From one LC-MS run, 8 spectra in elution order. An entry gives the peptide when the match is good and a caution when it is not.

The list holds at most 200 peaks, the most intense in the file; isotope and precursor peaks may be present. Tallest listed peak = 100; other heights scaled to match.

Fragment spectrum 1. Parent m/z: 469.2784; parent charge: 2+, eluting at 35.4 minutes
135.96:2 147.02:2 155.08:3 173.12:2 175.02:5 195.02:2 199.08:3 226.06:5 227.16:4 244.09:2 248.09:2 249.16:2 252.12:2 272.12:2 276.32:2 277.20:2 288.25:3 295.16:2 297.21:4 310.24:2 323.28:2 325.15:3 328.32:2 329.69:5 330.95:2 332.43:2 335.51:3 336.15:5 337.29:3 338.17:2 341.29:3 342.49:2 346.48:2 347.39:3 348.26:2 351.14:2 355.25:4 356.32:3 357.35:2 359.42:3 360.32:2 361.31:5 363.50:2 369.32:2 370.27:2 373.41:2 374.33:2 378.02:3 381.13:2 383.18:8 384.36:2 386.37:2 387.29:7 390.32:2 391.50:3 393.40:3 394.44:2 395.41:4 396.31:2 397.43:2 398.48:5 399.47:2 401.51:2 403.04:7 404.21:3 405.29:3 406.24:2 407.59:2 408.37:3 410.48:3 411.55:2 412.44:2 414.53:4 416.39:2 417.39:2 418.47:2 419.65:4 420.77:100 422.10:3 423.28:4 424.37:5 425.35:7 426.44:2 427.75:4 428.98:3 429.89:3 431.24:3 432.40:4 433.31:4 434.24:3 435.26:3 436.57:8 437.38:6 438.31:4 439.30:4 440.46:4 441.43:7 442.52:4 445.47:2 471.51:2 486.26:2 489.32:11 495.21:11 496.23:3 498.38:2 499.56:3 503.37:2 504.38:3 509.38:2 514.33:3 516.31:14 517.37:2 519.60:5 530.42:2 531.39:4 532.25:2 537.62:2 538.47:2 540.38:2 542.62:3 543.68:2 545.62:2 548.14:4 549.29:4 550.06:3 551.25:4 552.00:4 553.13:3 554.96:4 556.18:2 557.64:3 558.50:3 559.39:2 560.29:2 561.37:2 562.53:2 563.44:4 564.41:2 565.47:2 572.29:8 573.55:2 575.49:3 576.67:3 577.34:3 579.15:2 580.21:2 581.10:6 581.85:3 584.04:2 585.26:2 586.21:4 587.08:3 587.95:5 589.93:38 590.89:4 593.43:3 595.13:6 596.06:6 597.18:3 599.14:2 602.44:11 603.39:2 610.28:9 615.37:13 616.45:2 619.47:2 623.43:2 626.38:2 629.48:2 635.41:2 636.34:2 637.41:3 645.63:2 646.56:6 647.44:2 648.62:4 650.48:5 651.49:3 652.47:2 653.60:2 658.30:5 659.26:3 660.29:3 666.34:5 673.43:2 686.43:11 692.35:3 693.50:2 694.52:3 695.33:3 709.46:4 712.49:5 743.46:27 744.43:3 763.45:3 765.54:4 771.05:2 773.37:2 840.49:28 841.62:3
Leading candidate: PPGAVEVIR, 0.99
Elemental formula: C42H72N12O12
Bonds covered: 8 of 8
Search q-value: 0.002
Peptide ends: one end was not made by the enzyme
Assignments: 288.25 y2, 387.29 y3, 420.77 y8^2, 516.31 y4, 517.37 y4 isotope, 551.25 b6, 615.37 y5, 616.45 y5 isotope, 686.43 y6, 743.46 y7, 744.43 y7 isotope, 763.45 b8, 840.49 y8, 841.62 y8 isotope

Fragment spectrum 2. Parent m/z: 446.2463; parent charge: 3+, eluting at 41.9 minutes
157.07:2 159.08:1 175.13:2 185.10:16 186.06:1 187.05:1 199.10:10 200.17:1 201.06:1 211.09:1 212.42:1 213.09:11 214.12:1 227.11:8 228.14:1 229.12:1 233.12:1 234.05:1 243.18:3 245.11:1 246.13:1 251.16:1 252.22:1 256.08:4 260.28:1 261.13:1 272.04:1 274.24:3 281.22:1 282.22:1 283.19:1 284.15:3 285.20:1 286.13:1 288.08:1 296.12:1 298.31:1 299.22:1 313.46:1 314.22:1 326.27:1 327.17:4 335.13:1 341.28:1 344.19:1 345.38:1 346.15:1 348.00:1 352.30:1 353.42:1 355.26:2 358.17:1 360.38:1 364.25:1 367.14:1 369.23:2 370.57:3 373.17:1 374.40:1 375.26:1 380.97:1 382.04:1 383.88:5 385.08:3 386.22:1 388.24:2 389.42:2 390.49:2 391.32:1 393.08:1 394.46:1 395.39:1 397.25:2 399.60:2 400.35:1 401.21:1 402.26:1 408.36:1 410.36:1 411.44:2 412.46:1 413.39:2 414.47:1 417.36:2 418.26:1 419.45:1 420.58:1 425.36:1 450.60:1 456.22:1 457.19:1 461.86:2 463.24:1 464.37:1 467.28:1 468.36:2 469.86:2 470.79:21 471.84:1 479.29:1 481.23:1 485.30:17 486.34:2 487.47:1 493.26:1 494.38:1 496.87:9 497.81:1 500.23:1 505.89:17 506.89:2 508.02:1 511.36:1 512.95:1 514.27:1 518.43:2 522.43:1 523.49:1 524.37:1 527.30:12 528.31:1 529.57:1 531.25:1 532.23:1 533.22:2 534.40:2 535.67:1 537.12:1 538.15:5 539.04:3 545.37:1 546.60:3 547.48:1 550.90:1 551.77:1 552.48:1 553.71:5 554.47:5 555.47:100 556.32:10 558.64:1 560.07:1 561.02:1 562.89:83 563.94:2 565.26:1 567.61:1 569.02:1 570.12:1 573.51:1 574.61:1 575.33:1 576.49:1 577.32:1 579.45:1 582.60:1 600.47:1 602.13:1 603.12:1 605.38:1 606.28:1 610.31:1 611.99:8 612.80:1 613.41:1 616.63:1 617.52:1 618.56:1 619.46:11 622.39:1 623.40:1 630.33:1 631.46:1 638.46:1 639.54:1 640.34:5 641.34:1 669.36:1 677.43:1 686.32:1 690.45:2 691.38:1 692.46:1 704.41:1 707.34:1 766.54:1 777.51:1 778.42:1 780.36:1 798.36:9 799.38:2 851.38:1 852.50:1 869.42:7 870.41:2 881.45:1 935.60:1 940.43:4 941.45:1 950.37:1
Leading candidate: VLALAAES[Dehydrated]DPNVR, 0.45; alternatively VLALAAESD[Dehydrated]PNVR, 0.30; alternatively VLALAAE[Dehydrated]SDPNVR, 0.15
Assignments (first sequence): 157.07 y1-18, 185.10 a2, 199.10 b4^2, 213.09 b2, 243.18 y4^2, 274.24 y2, 284.15 b3, 397.25 b4, 468.36 b5, 470.79 y9^2, 485.30 y4, 486.34 y4 isotope, 527.30 y10^2, 562.89 y11^2, 619.46 y12^2, 798.36 y7, 799.38 y7 isotope, 869.42 y8, 870.41 y8 isotope, 940.43 y9, 941.45 y9 isotope

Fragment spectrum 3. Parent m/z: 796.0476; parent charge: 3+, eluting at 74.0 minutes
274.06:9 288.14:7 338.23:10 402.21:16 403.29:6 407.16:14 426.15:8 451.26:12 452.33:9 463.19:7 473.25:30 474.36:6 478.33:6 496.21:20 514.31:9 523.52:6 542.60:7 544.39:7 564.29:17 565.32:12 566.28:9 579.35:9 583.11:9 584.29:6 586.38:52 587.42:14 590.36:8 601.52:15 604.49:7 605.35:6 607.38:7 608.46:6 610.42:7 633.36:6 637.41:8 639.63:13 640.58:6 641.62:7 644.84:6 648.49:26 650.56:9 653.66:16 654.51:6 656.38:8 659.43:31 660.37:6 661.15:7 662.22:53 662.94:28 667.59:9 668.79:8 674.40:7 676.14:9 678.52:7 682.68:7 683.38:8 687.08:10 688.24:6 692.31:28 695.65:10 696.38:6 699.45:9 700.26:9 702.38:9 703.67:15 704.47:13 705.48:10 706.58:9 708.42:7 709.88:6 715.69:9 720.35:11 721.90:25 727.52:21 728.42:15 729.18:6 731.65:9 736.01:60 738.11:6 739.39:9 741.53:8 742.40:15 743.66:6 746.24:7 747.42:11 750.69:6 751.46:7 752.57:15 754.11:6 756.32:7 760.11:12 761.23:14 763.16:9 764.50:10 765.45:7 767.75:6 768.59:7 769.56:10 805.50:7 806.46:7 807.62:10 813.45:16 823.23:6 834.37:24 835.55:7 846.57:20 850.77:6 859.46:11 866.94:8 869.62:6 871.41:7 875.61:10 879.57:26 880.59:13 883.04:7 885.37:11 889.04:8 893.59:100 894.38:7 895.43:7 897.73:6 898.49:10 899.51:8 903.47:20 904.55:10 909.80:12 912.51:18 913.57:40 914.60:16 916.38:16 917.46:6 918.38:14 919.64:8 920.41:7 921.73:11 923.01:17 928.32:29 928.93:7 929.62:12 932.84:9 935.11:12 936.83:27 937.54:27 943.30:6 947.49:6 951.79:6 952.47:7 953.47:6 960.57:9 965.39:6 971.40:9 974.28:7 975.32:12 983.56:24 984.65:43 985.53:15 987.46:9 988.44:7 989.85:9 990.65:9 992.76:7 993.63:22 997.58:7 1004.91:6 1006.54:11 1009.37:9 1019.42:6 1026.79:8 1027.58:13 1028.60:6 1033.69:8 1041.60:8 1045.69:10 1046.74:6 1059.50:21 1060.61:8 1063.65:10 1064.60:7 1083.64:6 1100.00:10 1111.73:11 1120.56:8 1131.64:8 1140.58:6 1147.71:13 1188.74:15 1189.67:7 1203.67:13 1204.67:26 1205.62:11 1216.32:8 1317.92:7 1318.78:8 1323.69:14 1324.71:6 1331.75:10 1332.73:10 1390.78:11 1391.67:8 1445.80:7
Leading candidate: TSVLLSWEFPDNYNS[Formyl]PTPYK, 0.75; alternatively TSVLLSWEFPDNYNSPT[Formyl]PYK, 0.15
Assignments (first sequence): 288.14 b3, 407.16 y3, 514.31 b5, 662.22 y11^2, 695.65 b12^2, 702.38 y6-18, 720.35 y6, 736.01 y12^2, 834.37 y7, 835.55 y7 isotope, 893.59 y14^2, 898.49 b8-18, 916.38 b8, 917.46 b8 isotope, 936.83 y15^2, 984.65 y16-18^2, 990.65 b17^2, 993.63 y16^2, 997.58 y8, 1063.65 b9, 1064.60 b9 isotope, 1120.56 b19^2, 1323.69 y11, 1324.71 y11 isotope

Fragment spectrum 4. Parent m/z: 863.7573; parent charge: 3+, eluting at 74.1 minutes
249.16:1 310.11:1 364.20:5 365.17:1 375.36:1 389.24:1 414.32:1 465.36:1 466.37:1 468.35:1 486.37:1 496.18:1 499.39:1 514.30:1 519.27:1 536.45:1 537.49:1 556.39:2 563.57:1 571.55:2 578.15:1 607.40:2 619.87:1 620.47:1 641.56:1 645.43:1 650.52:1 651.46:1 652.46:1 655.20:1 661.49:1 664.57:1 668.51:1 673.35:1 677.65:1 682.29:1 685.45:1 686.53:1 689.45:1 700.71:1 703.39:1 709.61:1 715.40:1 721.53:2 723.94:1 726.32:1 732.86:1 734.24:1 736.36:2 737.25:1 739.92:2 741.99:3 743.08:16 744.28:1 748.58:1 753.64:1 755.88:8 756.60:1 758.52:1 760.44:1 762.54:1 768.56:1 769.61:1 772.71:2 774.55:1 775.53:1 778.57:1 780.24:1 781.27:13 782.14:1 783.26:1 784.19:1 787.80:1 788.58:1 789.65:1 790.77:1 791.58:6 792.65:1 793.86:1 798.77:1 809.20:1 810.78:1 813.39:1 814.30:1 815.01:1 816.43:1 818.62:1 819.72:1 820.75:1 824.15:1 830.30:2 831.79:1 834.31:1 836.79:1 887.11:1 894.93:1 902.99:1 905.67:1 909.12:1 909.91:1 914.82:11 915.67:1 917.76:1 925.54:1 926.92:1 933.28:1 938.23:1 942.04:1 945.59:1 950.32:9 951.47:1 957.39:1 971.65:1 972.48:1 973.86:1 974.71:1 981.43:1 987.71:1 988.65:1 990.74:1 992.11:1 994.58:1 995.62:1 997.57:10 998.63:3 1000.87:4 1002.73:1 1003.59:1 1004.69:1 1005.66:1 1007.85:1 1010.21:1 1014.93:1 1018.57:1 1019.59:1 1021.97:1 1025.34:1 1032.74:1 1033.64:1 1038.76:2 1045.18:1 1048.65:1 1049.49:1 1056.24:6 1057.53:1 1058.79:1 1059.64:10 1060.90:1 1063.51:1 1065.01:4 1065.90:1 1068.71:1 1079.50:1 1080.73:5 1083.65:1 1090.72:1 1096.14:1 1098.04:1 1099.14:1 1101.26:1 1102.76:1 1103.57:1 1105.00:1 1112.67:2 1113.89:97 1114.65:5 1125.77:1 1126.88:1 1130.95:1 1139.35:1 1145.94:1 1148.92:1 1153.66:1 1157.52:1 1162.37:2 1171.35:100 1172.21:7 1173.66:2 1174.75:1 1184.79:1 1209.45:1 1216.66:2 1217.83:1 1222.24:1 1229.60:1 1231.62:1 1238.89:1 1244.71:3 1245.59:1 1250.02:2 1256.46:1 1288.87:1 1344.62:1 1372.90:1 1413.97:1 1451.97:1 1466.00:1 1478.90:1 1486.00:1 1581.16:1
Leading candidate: TFDPT[Formyl]TAFVVEDLKPNTEYAFR, 0.60; alternatively TFDPTT[Formyl]AFVVEDLKPNTEYAFR, 0.30
Assignments (first sequence): 364.20 b3, 365.17 b3 isotope, 556.39 y4, 741.99 y12^2, 743.08 y19^3, 781.27 y20^3, 791.58 y13^2, 914.82 y15^2, 950.32 y16^2, 997.57 y8, 998.63 y8 isotope, 1000.87 y17^2, 1056.24 y18-18^2, 1065.01 y18^2, 1113.89 y19^2, 1162.37 y20-18^2, 1171.35 y20^2, 1244.71 y21^2

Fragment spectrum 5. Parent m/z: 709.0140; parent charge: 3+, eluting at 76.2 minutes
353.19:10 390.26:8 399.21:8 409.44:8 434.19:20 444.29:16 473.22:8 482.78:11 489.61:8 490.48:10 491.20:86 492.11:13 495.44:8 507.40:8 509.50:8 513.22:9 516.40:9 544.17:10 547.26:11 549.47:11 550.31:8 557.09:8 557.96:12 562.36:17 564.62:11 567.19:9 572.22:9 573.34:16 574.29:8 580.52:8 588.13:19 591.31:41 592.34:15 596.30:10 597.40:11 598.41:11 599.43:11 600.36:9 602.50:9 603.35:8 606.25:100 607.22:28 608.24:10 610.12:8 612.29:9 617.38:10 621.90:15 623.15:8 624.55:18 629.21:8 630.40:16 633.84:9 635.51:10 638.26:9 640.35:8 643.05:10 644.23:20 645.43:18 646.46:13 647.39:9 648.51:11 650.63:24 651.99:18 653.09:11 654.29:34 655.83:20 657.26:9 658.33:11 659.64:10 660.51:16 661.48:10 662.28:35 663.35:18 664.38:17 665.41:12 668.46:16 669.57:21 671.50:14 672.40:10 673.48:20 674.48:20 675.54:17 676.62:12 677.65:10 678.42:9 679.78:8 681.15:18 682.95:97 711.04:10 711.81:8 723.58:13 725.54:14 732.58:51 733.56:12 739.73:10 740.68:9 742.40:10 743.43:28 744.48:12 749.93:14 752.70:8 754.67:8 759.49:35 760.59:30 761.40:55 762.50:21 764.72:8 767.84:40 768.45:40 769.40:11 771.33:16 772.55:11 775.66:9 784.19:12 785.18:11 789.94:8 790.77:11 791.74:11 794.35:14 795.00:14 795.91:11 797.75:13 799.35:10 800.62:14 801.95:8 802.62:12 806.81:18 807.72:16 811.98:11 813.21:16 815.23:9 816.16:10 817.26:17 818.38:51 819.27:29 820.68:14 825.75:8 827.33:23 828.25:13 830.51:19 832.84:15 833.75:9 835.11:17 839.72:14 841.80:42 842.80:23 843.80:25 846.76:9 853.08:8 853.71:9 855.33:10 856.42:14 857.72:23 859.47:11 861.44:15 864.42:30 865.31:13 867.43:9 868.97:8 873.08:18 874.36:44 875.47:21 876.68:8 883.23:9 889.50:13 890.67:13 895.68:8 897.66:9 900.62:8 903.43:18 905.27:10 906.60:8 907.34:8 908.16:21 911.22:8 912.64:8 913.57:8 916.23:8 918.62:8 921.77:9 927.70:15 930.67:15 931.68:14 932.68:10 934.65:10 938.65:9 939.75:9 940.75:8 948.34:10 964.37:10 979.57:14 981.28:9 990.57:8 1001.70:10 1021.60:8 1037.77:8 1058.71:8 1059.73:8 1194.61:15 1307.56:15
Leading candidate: GDSALFAVN[Deamidated]GFNILVDGGSDR, 0.40; alternatively GDSALFAVNGFN[Deamidated]ILVDGGSDR, 0.40; alternatively none of these, 0.20
Assignments (first sequence): 434.19 y4, 444.29 b5, 491.20 y5, 492.11 y5 isotope, 591.31 b6, 592.34 b6 isotope, 606.25 y6, 607.22 y6 isotope, 654.29 b13^2, 662.28 b7, 663.35 b7 isotope, 682.95 y13^2, 711.04 b14^2, 732.58 y14^2, 761.40 b8, 762.50 b8 isotope, 767.84 y15^2, 818.38 y8, 819.27 y8 isotope, 841.80 y16^2, 913.57 y9-18, 918.62 b19^2, 1194.61 b12, 1307.56 b13

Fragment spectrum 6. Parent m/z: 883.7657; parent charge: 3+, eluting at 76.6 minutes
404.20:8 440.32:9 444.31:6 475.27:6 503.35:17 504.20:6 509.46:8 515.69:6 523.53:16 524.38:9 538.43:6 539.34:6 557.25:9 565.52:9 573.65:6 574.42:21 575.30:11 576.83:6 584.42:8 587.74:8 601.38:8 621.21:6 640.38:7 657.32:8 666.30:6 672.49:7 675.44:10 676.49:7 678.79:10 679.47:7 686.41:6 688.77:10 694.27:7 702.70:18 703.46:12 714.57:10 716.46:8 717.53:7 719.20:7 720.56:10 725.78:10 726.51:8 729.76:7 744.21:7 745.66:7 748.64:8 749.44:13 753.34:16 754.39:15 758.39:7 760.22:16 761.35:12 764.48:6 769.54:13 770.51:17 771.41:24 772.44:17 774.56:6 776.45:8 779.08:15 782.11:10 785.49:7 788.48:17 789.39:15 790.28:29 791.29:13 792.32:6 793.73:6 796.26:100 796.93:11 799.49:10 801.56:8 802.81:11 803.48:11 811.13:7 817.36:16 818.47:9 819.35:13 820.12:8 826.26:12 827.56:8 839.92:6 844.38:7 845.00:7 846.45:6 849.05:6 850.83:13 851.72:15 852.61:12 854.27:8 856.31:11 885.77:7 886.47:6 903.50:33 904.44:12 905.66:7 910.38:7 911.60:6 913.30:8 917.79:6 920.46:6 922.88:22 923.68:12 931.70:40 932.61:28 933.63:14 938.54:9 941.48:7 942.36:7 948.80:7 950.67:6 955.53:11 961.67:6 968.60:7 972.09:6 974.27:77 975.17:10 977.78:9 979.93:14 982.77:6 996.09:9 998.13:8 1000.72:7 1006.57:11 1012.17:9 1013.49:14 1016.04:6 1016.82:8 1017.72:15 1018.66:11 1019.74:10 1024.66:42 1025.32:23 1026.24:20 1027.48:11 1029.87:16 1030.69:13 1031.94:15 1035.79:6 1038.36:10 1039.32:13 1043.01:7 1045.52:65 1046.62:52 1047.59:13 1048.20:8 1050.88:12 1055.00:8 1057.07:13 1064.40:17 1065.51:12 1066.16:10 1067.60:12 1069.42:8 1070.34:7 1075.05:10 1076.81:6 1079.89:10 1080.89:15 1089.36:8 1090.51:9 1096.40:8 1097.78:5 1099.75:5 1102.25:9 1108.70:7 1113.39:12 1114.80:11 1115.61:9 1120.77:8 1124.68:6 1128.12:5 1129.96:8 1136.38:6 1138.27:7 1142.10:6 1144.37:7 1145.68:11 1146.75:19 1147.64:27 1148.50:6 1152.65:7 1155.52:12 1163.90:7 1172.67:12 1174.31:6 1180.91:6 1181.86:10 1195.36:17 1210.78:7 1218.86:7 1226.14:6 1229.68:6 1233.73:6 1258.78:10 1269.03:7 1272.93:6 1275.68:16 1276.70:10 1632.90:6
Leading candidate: C[Carbamidomethyl]ENVATLDPINFETPEAYIS[Formyl]LPK, 0.45; alternatively none of these, 0.55
Assignments: 404.20 b3, 503.35 b4, 504.20 b4 isotope, 574.42 b5, 575.30 b5 isotope, 675.44 b6, 748.64 y6, 770.51 b7-18, 771.41 b7-17, 788.48 b7, 801.56 y7-18, 851.72 b15^2, 886.47 b8-17, 903.50 b8, 904.44 b8 isotope, 931.70 y16^2, 1045.52 y9, 1046.62 y9 isotope, 1146.75 y10, 1275.68 y11, 1276.70 y11 isotope

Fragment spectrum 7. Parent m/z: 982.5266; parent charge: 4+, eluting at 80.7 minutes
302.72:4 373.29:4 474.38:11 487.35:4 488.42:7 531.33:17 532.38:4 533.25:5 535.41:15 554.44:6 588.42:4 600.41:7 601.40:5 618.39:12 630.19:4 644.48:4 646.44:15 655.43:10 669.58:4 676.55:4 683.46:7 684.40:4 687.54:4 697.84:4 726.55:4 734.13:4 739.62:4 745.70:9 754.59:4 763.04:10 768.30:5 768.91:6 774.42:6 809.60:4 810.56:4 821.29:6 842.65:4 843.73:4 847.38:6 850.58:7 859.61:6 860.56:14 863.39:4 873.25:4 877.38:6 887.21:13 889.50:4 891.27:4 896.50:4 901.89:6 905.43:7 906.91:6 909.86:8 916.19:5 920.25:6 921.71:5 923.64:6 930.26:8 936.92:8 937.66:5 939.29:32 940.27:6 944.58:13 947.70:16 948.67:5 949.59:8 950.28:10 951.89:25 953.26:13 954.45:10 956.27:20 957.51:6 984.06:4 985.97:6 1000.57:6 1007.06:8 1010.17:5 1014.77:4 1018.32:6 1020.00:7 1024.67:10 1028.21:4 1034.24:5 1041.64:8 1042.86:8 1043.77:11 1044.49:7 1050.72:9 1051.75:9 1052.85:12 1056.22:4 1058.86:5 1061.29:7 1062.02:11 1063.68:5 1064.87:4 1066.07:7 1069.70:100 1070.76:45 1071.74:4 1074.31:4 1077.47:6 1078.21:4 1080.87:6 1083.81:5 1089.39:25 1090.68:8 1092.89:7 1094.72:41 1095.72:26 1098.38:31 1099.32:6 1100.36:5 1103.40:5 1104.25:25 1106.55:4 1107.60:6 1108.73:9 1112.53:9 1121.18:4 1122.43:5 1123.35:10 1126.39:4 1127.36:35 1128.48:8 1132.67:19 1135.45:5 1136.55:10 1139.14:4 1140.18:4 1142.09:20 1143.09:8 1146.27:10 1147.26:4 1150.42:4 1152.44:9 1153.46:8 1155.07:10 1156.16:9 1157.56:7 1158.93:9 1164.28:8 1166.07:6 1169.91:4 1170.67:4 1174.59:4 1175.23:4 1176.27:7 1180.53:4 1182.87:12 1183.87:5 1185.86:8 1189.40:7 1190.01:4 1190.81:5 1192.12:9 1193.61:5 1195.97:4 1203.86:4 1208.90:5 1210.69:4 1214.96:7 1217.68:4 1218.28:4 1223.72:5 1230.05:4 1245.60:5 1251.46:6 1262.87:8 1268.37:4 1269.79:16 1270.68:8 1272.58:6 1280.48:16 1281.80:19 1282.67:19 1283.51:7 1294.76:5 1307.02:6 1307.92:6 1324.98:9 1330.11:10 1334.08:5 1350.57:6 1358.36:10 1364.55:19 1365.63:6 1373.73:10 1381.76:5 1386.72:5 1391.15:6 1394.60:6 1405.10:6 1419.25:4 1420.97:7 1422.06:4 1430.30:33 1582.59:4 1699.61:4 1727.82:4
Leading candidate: not identified

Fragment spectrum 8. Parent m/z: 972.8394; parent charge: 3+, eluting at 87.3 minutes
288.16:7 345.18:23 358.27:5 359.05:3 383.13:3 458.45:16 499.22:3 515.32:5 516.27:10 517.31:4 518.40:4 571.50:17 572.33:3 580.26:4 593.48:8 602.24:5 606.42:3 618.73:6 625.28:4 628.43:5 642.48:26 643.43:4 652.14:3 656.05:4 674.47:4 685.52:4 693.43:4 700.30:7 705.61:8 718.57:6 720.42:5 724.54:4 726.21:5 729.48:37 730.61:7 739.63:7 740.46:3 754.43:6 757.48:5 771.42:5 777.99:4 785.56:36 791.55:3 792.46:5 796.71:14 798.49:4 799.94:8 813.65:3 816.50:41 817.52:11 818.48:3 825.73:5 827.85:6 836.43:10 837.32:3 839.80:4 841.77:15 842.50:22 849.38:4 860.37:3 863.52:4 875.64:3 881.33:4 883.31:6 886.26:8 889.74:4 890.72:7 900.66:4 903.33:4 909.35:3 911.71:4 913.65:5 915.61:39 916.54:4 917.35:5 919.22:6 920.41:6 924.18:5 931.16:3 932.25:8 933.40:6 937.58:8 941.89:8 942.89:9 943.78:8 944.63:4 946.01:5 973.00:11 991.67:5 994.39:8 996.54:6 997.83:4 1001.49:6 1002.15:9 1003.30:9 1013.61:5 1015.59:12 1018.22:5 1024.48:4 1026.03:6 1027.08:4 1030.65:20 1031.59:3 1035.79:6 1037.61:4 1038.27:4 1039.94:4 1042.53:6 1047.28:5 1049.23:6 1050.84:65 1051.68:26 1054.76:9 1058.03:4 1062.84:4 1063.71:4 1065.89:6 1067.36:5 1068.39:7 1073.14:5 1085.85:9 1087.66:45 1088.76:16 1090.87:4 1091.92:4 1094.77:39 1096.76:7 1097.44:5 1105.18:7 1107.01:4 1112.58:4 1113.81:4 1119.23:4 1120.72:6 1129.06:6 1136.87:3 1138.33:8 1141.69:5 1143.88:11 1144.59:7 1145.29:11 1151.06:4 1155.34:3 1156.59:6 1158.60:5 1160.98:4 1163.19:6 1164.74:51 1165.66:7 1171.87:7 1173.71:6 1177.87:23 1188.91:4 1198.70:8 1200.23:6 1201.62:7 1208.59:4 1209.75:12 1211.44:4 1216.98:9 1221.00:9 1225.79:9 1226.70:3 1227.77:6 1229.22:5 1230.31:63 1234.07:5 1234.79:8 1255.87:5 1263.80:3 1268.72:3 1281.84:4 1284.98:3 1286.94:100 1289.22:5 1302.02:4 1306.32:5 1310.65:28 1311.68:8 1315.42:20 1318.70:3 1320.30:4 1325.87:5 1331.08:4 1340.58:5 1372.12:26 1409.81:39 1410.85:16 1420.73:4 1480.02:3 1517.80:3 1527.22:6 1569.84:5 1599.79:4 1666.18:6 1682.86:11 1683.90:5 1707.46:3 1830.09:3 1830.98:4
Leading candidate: S[Formyl]EAAMTVLSGHVVVC[Carbamidomethyl]IFGDVSSALIGLR, 0.50; alternatively SEAAMT[Formyl]VLSGHVVVC[Carbamidomethyl]IFGDVSSALIGLR, 0.15; alternatively [Formyl]-SEAAMTVLSGHVVVC[Carbamidomethyl]IFGDVSSALIGLR, 0.15; alternatively none of these, 0.20
Assignments (first sequence): 345.18 y3, 458.45 y4 or y9^2, 571.50 y5, 572.33 y5 isotope, 642.48 y6, 643.43 y6 isotope, 700.30 b7-18, 705.61 b14^2, 729.48 y7, 730.61 y7 isotope, 785.56 b15^2, 798.49 y8-18, 816.50 y8, 817.52 y8 isotope, 841.77 b16^2, 915.61 y9, 916.54 y9 isotope, 1030.65 y10, 1031.59 y10 isotope, 1050.84 b20^2, 1085.85 b21-18^2, 1087.66 y11, 1088.76 y11 isotope, 1094.77 b21^2, 1112.58 b11, 1164.74 b23-18^2, 1230.31 b24^2, 1234.79 y12, 1286.94 b25^2, 1310.65 b13, 1311.68 b13 isotope, 1315.42 b26^2, 1372.12 b27^2, 1409.81 b14, 1410.85 b14 isotope, 1569.84 b15, 1682.86 b16, 1683.90 b16 isotope

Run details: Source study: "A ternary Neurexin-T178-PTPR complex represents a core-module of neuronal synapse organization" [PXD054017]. Species listed for the study: Mus musculus and Rattus norvegicus. Recorded for this sample: material: brain membrane fraction; treatment: affinity purification with anti-NRX1-3; method: Orbitrap Elite, CID top10. Digested with trypsin. Frag. method: CID. Fragment masses are of low resolution, good to about 0.5 m/z.